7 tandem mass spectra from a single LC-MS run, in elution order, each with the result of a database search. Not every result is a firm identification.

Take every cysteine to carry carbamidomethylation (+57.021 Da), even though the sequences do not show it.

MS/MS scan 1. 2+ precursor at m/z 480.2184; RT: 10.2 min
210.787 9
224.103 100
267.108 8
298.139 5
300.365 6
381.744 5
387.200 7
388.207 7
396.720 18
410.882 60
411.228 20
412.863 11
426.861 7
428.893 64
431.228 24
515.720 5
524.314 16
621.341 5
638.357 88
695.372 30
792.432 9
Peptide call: S[Phospho]PGNLTER[Label:13C(6)]
Confidence in the match: 99%
PTMs: phosphorylation on S1 and a heavy SILAC label on R8
Error: +0.6 ppm
Backbone bonds with an ion: 5 of 7
Precursor neutral mass: 958.422 Da
Assigned peaks:
b3-H3PO4	224.103
y5	638.357
y6	695.372
precursor-H3PO4++	431.228
y3	411.228
y7++	396.720
y4	524.314
y7	792.432
y7-NH3++	388.207

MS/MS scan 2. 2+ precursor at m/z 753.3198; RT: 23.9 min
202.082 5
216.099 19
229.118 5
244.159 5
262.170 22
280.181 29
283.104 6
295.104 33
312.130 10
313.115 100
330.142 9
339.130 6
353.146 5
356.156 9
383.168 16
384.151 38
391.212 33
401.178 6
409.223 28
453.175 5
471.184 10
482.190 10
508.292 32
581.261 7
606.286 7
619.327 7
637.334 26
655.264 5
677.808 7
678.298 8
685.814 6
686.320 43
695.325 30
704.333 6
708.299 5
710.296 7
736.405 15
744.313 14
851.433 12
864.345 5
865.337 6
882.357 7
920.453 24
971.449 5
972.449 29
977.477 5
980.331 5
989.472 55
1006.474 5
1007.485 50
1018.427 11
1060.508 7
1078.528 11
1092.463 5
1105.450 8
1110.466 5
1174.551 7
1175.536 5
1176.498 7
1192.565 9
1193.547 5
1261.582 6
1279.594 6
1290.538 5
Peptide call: QSNASS[Phospho]DVEVEEK[Label:2H(4)]
Confidence in the match: 99%
PTMs: phosphorylation on S6 and a SILAC label on K13
Error: +1.2 ppm
Backbone bonds with an ion: 10 of 12
Precursor neutral mass: 1504.625 Da
Assigned peaks:
b3-NH3	313.115
y9-H3PO4	1007.485
b4-NH3	384.151
y3-H2O	391.212
y4	508.292
y2	280.181
y3	409.223
y5	637.334
y8-H3PO4	920.453
y2-H2O	262.170
b2	216.099
b4-H2O	383.168
y6	736.405
precursor-H2O++	744.313
y7	851.433
y8	1018.427
y10-H3PO4	1078.528
b3-H2O	312.130
b5-NH3	471.184
b3	330.142
y11-H3PO4	1192.565
y9	1105.450
y5-H2O	619.327
y10	1176.498
y12-H3PO4	1279.594
precursor-H3PO4++	704.333
b4	401.178
internal-SN	202.082
y11	1290.538
internal-VE	229.118
b9-H2O	980.331

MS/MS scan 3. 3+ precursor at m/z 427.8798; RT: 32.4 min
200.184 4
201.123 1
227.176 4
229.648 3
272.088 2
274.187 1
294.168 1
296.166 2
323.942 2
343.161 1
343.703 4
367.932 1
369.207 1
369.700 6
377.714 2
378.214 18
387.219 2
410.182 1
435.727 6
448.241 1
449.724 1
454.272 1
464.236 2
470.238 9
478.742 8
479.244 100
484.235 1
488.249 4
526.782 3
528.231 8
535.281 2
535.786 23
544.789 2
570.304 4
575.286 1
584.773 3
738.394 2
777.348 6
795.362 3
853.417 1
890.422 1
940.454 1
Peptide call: LISDS[Phospho]VER[Label:13C(6)]DR[Label:13C(6)]
Confidence in the match: 95%
PTMs: phosphorylation on S5, a heavy SILAC label on R8 and a heavy SILAC label on R10
Error: +0.9 ppm
Backbone bonds with an ion: 6 of 9
Precursor neutral mass: 1280.618 Da
Assigned peaks:
y8-H3PO4++	479.244
y9-H3PO4++	535.786
y6-H3PO4++	378.214
y8++	528.231
y7-H3PO4++	435.727
y4-NH3	570.304
y5++	343.703
b2	227.176
y9++	584.773
y3++	229.648
y2	296.166
internal-IS	201.123
y4++	294.168

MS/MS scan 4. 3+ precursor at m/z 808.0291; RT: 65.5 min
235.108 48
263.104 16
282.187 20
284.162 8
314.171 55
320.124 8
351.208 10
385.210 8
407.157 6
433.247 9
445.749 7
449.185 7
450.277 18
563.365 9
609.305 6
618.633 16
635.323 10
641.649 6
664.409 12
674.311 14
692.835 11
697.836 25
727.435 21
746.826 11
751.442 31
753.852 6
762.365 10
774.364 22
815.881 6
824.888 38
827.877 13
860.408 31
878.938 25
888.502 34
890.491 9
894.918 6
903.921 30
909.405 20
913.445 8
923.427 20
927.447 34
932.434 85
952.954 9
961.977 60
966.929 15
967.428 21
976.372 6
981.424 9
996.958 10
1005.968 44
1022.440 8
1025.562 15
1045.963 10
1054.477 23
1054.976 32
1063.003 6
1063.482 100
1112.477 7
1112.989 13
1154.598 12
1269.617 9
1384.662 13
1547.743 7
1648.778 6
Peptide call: VVDFGSATYDDEHHSTLVS[Phospho]TR[Label:13C(6)]
Confidence in the match: 90%
Could also be: VVDFGSATYDDEHHSTLVST[Phospho]R[Label:13C(6)] - 10%
The fragments leave the site open.
PTMs: phosphorylation on S19 and a heavy SILAC label on R21
Error: +3.0 ppm
Backbone bonds with an ion: 6 of 20
Precursor neutral mass: 2421.065 Da
Assigned peaks, assuming the first:
y19-H3PO4++	1063.482
y17-H3PO4++	932.434
b3	314.171
internal-DF-CO	235.108
y18-H3PO4++	1005.968
y14-H3PO4++	824.888
y8-H3PO4	888.502
y7-H3PO4	751.442
y15-H3PO4++	860.408
y16-H3PO4++	903.921
y13-H3PO4++	774.364
y15++	909.405
y2	282.187
y4-H3PO4	450.277
internal-DF	263.104
y9-H3PO4	1025.562
y12-H3PO4	1384.662
y10-H3PO4	1154.598
y6-H3PO4	664.409
y12-H3PO4++	692.835
y11-H3PO4++	635.323
y18-H2O++	1045.963
y3-H3PO4	351.208
y5-H3PO4	563.365
y11-H3PO4	1269.617
y17++	981.424
internal-DFG	320.124
y3	449.185
y13-H3PO4	1547.743
y19++	1112.477
internal-DFGS	407.157
y14-H3PO4	1648.778

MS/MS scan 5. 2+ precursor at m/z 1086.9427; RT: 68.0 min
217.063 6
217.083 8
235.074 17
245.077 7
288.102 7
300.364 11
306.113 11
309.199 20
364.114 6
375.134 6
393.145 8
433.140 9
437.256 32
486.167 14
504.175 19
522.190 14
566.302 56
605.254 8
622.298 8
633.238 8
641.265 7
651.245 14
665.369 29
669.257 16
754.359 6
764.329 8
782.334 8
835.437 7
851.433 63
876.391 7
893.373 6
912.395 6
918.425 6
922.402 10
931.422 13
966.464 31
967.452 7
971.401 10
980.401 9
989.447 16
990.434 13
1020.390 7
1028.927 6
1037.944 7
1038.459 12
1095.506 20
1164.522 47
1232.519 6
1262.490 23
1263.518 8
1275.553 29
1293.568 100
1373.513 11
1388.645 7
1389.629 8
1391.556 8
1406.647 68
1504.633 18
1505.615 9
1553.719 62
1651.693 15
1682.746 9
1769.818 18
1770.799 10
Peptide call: ASM[Oxidation]SEFLES[Phospho]EDGEVEQQR[Label:13C(6)]
Confidence in the match: 99%
PTMs: oxidation on M3, phosphorylation on S9 and a heavy SILAC label on R18
Error: +2.2 ppm
Backbone bonds with an ion: 13 of 17
Precursor neutral mass: 2171.871 Da
Assigned peaks:
y11-H3PO4	1293.568
y12-H3PO4	1406.647
y7	851.433
y13-H3PO4	1553.719
y4	566.302
y10-H3PO4	1164.522
y3	437.256
y8	966.464
y5	665.369
y10	1262.490
y9	1095.506
y2	309.199
b5-H2O	504.175
y15-H3PO4	1769.818
y12	1504.633
internal-SM[Oxidation]	235.074
b6	669.257
y13	1651.693
b5	522.190
b6-H2O	651.245
b3	306.113
b9-H3PO4	980.401
b7-H2O	764.329
b6-CH4SO	605.254
b7	782.334
y11	1391.556
b4	393.145
internal-SE	217.083
precursor-H3PO4++	1037.944
b3-H2O	288.102
internal-ED	245.077
a6	641.265
b8-H2O	893.373
internal-SM[Oxidation]-H2O	217.063
b4-H2O	375.134

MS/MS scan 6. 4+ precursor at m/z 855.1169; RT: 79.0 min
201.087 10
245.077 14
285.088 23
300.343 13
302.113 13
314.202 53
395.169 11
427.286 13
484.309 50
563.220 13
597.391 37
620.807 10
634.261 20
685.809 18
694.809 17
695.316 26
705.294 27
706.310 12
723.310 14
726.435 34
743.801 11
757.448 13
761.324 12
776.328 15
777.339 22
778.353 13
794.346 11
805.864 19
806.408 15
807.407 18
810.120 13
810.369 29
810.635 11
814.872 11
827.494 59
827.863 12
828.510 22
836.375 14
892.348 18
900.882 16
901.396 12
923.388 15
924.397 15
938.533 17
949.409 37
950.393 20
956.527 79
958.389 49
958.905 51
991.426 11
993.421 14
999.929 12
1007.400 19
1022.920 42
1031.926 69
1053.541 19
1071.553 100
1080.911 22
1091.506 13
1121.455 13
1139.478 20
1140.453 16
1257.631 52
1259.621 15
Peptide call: S[Phospho]STHGEAAAETDSR[Label:13C(6)]PADEDM[Oxidation]WDETELGLYK[Label:2H(4)]
Confidence in the match: 40%
Could also be: SS[Phospho]THGEAAAETDSR[Label:13C(6)]PADEDM[Oxidation]WDETELGLYK[Label:2H(4)] - 35%; SST[Phospho]HGEAAAETDSR[Label:13C(6)]PADEDM[Oxidation]WDETELGLYK[Label:2H(4)] - 20%
The fragments leave the site open.
Precursor neutral mass: 3416.438 Da
Assigned peaks, assuming the first:
y9	1071.553
y8	956.527
b20-H3PO4++	1031.926
y2	314.202
y10	1257.631
y4	484.309
y5	597.391
y6	726.435
b14-H3PO4++ isotope	695.316
b20++	1080.911
b19++	1007.400
y9-H2O	1053.541
b14-H3PO4++	694.809
b10-H3PO4 isotope	924.397
b10-H3PO4	923.388
b8-H3PO4	723.310
internal-DE	245.077
b17-H3PO4++	836.375
y3	427.286
internal-WD	302.113
b4-H3PO4	395.169
b9-H3PO4	794.346
b14++	743.801
internal-EA	201.087
y10-NH3++	620.807

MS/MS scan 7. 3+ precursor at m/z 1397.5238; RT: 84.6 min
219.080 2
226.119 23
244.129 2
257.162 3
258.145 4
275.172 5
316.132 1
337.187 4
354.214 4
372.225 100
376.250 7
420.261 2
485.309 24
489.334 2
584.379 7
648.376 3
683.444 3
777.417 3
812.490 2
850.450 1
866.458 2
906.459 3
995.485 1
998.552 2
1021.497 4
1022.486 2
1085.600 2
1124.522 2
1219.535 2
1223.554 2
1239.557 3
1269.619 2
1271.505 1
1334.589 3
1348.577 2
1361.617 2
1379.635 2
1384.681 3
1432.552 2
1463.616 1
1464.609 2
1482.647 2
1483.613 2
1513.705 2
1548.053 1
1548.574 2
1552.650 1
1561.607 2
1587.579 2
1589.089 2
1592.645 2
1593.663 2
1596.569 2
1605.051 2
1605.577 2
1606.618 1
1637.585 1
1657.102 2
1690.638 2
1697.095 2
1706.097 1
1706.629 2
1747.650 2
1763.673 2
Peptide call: M[Oxidation]APPPKEVEEDS[Phospho]EDEEMS[Phospho]EDEEDDS[Phospho]SGEEVVIPQK
Confidence in the match: 70%
Could also be: M[Oxidation]APPPKEVEEDS[Phospho]EDEEMS[Phospho]EDEEDDSS[Phospho]GEEVVIPQK - 25%
The fragments leave the site open.
Precursor neutral mass: 4189.550 Da
Assigned peaks, assuming the first:
y3	372.225
y4	485.309
internal-PQ	226.119
y5	584.379
y2	275.172
y2-NH3	258.145
y3-H2O	354.214
internal-PPPKEV	648.376
y6	683.444
y2-H2O	257.162
b11	1239.557
internal-PPPK	420.261
y13	1482.647
y14-H2O	1593.663
y14-H3PO4	1513.705
b2	219.080
y7	812.490
y9	998.552
b10	1124.522
b3	316.132
b14-H3PO4	1552.650
b9	995.485

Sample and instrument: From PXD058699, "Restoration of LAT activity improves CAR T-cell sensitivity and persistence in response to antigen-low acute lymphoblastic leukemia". The specimen is from Homo sapiens. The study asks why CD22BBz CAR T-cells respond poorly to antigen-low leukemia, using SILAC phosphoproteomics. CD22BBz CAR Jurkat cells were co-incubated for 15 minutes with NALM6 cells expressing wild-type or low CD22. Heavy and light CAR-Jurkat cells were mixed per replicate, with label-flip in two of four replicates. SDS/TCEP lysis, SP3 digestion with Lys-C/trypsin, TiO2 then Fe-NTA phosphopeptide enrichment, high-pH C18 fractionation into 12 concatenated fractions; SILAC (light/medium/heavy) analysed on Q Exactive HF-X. Sample details: strain: Jurkat (CD22BBz CAR clone) co-incubated with NALM6; material: cells; time: 15 min co-incubation; extract: phosphopeptides (TiO2 and Fe-NTA enrichment); fraction: high pH fraction 6. Proteolytic enzyme: trypsin. Data were collected with HCD fragmentation on Q Exactive HF-X.